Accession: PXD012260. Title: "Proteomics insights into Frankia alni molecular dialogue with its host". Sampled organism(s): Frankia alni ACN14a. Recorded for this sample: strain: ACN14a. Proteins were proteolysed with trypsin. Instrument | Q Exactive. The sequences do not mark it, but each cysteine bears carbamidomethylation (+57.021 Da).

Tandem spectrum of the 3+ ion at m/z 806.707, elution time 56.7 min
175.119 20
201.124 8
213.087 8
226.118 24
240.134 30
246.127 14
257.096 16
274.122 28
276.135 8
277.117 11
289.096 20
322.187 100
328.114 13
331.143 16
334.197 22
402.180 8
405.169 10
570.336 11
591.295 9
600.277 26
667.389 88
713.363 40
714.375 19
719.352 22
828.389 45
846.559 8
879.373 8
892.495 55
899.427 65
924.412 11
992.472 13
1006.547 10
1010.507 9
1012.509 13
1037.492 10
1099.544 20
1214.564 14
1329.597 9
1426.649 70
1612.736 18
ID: LCGAFEKWPDDSLADIYDFR
Certainty: firm
Mods: only the fixed ones
Monoisotopic mass: 2417.0998 Da
Share of listed intensity explained: 63%
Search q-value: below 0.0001
Order not fixed by the main ion series: L1-C2, F5-K7, Y17-D18
Peak annotations:
ion	m/z
y1	175.119
internal SL	201.124
internal PD	213.087
a2	246.127
b2	274.122
internal GAF	276.135
internal FE	277.117
internal CGA	289.096
y2	322.187
internal PDD	328.114
b3	331.143
b4	402.180
internal FEKW	591.295
y4	600.277
y5	713.363
y6	828.389
y7	899.427
b8	992.472
y8	1012.509
y9	1099.544
y10	1214.564
y11	1329.597
y12	1426.649
y13	1612.736